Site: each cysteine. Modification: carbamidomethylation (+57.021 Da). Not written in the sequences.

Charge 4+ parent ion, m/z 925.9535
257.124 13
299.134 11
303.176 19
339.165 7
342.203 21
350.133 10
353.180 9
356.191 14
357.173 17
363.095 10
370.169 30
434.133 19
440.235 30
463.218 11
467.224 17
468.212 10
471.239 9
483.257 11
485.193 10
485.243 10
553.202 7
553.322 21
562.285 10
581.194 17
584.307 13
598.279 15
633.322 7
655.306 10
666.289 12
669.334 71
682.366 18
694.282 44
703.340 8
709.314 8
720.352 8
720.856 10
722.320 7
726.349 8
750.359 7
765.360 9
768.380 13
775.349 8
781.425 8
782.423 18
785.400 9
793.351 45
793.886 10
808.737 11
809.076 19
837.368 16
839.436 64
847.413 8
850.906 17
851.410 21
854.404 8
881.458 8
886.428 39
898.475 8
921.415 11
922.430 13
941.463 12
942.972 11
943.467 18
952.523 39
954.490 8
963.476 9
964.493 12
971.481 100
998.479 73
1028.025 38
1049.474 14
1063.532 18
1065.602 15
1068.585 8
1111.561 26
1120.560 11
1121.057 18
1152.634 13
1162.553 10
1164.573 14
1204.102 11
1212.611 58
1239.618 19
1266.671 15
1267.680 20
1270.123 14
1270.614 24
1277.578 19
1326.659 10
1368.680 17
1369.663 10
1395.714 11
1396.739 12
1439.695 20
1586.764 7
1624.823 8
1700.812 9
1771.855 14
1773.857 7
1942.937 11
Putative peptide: ACSDFLVQQLDPSNAIGIANFAEQIGCVELHQR (prob. 0.99)
Mass error: +2.0 ppm | Matched intensity: 67% | Cleavages seen: 27 of 32 | Protein match: Kelch-like ECH-associated protein 1 (KEAP1, Q14145) | Protein's organism: Homo sapiens | Measured neutral mass: 3699.785 Da | Stretches of unproven order: A1-D4, P12-S13, Q32-R33
Ion assignments: 257.12 (internal-QQ), 299.13 (internal-PSN), 303.18 (y_2+), 342.20 (internal-VEL), 350.13 (internal-SDF), 356.19 (internal-VQQ), 357.17 (internal-QLD), 363.10 (internal-CSD), 370.17 (internal-PSNA), 434.13 (b_4+), 440.24 (y_3+), 463.22 (internal-SDFL), 471.24 (y_7++), 483.26 (internal-PSNAI), 553.20 (a_5+), 553.32 (y_4+), 581.19 (b_5+), 666.29 (a_6+), 682.37 (y_5+), 694.28 (b_6+), 720.35 (y_12++), 720.86 (y_12++ M+1), 765.36 (a_7+), 775.35 (b_7-H2O+), 781.43 (y_6+), 793.35 (b_7+), 793.89 (y_13++), 808.74 (y_22+++), 809.08 (y_22+++ M+1), 850.91 (y_14++), 851.41 (y_14++ M+1), 886.43 (y_15++), 921.42 (b_8+), 922.43 (b_8+ M+1), 941.46 (y_7+), 942.97 (y_16++), 943.47 (y_16++ M+1), 971.48 (y_17++), 998.48 (y_8+), 1028.03 (y_18++), 1049.47 (b_9+), 1063.53 (y_19++), 1111.56 (y_9+), 1120.56 (y_20++), 1121.06 (y_20++ M+1), 1162.55 (b_10+), 1204.10 (y_22-NH3++), 1212.61 (y_22++), 1239.62 (y_10+), 1270.12 (y_23++), 1270.61 (y_23++ M+1), 1277.58 (b_11+), 1326.66 (y_24++), 1368.68 (y_11+), 1369.66 (y_11+ M+1), 1439.70 (y_12+), 1586.76 (y_13+), 1700.81 (y_14+), 1771.86 (y_15+)

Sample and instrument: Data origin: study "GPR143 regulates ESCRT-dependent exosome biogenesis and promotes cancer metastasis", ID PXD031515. The origin of the sample is Homo sapiens. The instrument used was Q Exactive.